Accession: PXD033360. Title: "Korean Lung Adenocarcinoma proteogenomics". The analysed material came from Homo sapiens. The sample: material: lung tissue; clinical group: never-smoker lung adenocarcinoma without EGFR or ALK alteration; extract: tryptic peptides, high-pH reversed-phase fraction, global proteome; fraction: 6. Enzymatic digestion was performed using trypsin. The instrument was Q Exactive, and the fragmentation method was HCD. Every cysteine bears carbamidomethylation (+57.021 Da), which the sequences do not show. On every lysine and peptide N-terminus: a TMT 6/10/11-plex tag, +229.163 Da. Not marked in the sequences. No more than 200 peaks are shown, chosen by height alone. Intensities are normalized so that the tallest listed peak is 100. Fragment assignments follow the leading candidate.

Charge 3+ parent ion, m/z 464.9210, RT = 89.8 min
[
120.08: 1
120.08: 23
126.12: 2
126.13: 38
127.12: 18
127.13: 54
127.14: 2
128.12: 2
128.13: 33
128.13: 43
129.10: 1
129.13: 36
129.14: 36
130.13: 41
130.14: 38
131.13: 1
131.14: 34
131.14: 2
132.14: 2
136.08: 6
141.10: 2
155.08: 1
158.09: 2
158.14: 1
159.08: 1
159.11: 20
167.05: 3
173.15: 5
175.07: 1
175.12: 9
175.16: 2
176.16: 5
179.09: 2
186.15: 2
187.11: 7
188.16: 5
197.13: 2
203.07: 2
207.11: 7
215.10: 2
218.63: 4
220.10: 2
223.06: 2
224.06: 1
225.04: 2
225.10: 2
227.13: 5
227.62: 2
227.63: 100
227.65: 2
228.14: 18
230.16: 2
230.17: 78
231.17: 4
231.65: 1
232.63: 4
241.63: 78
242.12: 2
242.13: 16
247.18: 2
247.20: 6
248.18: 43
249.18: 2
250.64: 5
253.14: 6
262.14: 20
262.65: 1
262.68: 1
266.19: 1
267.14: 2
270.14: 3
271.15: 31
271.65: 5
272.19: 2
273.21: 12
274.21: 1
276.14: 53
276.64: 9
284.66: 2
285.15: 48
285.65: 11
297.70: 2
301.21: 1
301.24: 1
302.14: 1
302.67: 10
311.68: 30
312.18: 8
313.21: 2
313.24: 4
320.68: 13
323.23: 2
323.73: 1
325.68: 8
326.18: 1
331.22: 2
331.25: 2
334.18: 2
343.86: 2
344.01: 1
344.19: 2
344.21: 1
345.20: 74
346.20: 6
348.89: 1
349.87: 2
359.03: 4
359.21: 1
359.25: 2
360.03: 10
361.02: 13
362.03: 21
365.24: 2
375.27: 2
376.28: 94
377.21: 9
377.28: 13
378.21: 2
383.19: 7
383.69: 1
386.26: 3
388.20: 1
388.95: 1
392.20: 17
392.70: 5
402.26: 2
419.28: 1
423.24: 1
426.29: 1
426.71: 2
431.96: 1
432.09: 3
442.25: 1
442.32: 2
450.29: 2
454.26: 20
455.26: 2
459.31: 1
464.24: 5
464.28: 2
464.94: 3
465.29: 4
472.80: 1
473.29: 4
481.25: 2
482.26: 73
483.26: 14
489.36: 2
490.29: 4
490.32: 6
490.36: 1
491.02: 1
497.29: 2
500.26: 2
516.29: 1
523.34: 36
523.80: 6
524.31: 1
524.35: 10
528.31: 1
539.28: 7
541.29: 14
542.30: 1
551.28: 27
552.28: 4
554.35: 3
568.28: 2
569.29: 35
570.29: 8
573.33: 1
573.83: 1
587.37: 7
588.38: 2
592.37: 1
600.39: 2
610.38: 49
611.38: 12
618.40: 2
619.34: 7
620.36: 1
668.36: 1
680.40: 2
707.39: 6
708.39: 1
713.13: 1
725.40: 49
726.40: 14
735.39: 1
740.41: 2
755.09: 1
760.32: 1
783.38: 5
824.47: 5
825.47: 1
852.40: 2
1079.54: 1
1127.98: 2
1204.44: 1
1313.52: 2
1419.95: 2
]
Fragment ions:
376.28 → y1
523.34 → y2
610.38 → y3
725.40 → y4
824.47 → y5
345.20 → b1
482.26 → b2
241.63 → b2^2
569.29 → b3
285.15 → b3^2
668.36 → b4
783.38 → b5
392.20 → b5^2
359.25 → y1-NH3
592.37 → y3-H2O
707.39 → y4-H2O
232.63 → b2-H2O^2
551.28 → b3-H2O
276.14 → b3-H2O^2
325.68 → b4-H2O^2
383.19 → b5-H2O^2
852.40 → b6-H2O
426.71 → b6-H2O^2
454.26 → a2
541.29 → a3
159.11 → internal SV-CO
175.07 → internal DS-CO
187.11 → internal SV
203.07 → internal DS
215.10 → internal VD
225.10 → internal HS
302.14 → internal SVD
120.08 → F immonium
230.17 → tag ion
126.12 → reporter
126.13 → reporter
127.12 → reporter
127.13 → reporter
127.14 → reporter
128.12 → reporter
128.13 → reporter
128.13 → reporter
129.13 → reporter
129.14 → reporter
130.13 → reporter
130.14 → reporter
131.13 → reporter
131.14 → reporter
131.14 → reporter
132.14 → reporter 13C
231.17 → tag ion 13C
242.13 → b2^2 13C
276.64 → b3-H2O^2 13C
285.65 → b3^2 13C
326.18 → b4-H2O^2 13C
346.20 → b1 13C
377.28 → y1 13C
383.69 → b5-H2O^2 13C
392.70 → b5^2 13C
455.26 → a2 13C
483.26 → b2 13C
524.35 → y2 13C
542.30 → a3 13C
552.28 → b3-H2O 13C
570.29 → b3 13C
611.38 → y3 13C
708.39 → y4-H2O 13C
726.40 → y4 13C
825.47 → y5 13C
Ranking:
- DHSVDSFK [99%]
Formula: C56[13C]8H99N13[15N]2O19; Theoretical neutral mass: 1391.7451 Da; Matched intensity: 69%; Backbone bonds with an ion: 7 of 7; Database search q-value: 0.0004; Species: Homo sapiens; Precursor neutral mass: 1391.741 Da; Order not shown by the fragments: none